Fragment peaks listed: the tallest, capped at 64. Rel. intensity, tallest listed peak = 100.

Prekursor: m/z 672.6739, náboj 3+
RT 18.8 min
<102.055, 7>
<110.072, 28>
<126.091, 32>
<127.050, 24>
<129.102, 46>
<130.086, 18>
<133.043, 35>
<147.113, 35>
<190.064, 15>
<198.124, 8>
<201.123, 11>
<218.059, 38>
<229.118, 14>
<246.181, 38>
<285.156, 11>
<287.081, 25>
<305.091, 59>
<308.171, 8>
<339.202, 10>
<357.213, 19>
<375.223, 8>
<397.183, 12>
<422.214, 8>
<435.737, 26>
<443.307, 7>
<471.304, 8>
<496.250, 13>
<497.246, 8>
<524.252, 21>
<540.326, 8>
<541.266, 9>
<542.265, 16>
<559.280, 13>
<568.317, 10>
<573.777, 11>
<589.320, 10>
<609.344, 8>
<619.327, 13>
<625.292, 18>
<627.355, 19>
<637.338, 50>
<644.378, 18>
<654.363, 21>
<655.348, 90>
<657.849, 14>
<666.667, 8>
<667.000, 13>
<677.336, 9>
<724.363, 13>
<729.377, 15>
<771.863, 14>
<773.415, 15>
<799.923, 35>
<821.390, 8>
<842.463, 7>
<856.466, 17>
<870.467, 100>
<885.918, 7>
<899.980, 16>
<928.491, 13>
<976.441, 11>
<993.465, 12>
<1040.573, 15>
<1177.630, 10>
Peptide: C[Carbamidomethyl]GSLGNIHHK[Acetyl]PGGGQVEVK
Match probability: 0.90
Mods: carbamidomethylation on C1 and acetylation on K10
Calculated mass: 2015.0007 Da
Precursor error: -0.4 ppm
Backbone bonds with an ion: 13 of 18
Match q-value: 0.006
Source protein: Microtubule-associated protein tau (MAPT, P10636)
Protein positions: 639-657
Residues whose order the peaks leave open: G5-I7, G12-Q15
Annotation: 870.467 [y9], 305.091 [b3], 129.102 [y1-18], 246.181 [y2], 218.059 [b2], 799.923 [y15^2], 133.043 [a1], 147.113 [y1], 126.091 [immonium K(ac)-17], 110.072 [immonium H], 435.737 [y9^2], 287.081 [b3-18], 357.213 [y3-18], 130.086 [y1-17], 856.466 [y16^2], 899.980 [y17^2], 773.415 [y8], 190.064 [a2], 1040.573 [y10], 657.849 [y12^2], 771.863 [b15^2], 229.118 [internal-VE], 619.327 [y18^3], 667.000 [precursor-17^3], 496.250 [internal-PGGGQV], 928.491 [y18^2], 397.183 [internal-PGGGQ], 976.441 [b9], 201.123 [internal-SL], 573.777 [b10^2], 285.156 [internal-LGN], 1177.630 [y11], 589.320 [y11^2], 422.214 [internal-GNIH], 308.171 [internal-HK[Acetyl]], 375.223 [y3], 666.667 [precursor-18^3], 885.918 [b17^2], 102.055 [immonium E]

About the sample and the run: Organism: Homo sapiens. Recombinant human tau 0N4R was phosphorylated in vitro by PKA followed by either GSK-3beta or SAPK4 to produce hyperphosphorylated tau. Phosphorylation sites were mapped by LC-MS/MS in three independent experiments for each kinase combination. Sample conditions: material: recombinant tau 0N4R protein; genotype: wild type tau; treatment: PKA then GSK-3beta phosphorylation. The peptides come from proteins digested with trypsin. Spectra from Q Exactive.